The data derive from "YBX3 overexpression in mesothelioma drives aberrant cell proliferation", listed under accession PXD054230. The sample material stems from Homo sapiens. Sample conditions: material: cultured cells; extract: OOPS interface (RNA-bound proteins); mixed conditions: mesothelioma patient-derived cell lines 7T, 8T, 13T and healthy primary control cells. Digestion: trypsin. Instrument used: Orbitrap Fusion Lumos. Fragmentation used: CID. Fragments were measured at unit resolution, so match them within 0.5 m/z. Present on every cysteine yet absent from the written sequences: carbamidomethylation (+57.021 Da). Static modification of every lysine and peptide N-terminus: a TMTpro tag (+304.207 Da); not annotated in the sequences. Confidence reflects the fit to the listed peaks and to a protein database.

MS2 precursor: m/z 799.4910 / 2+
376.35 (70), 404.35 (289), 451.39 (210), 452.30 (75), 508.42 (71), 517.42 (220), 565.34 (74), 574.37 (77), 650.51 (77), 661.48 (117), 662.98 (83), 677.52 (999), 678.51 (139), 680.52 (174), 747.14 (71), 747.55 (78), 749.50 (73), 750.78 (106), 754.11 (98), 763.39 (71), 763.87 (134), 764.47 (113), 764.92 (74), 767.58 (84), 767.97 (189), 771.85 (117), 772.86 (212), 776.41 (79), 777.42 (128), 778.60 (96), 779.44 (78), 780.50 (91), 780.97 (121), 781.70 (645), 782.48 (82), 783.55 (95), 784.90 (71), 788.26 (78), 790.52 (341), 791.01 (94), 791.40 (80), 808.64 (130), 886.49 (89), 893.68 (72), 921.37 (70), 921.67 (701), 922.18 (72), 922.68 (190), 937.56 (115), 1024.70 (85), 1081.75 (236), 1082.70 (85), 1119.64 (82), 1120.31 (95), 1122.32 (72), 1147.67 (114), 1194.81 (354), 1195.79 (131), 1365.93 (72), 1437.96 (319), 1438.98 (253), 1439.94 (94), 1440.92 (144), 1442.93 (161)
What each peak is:
451.39 y1 +K
677.52 y3 +PE
937.56 y5 +FL
1024.70 y6 +S
1081.75 y7 +G
1194.81 y8 +L
404.35 b1 +V
517.42 b2 +L
574.37 b3 +G
661.48 b4 +S
808.64 b5 +F
921.67 b6 +L
1147.67 b8 +PE
376.35 a1
893.68 a6
452.30 y1 iso1
678.51 y3 iso1
1082.70 y7 iso1
1195.79 y8 iso1
Putative peptide: VLGSFLPEK - 99%
PTMs: only the fixed ones | Elemental formula: C63[13C]14H126N12[15N]4O19 | Theoretical neutral mass: 1596.9736 Da | Precursor mass error: -3.9 ppm | Intensity explained: 43% | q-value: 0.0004 | Taxon: Homo sapiens | Precursor neutral mass: 1596.967 Da | Order taken from the database: P7-E8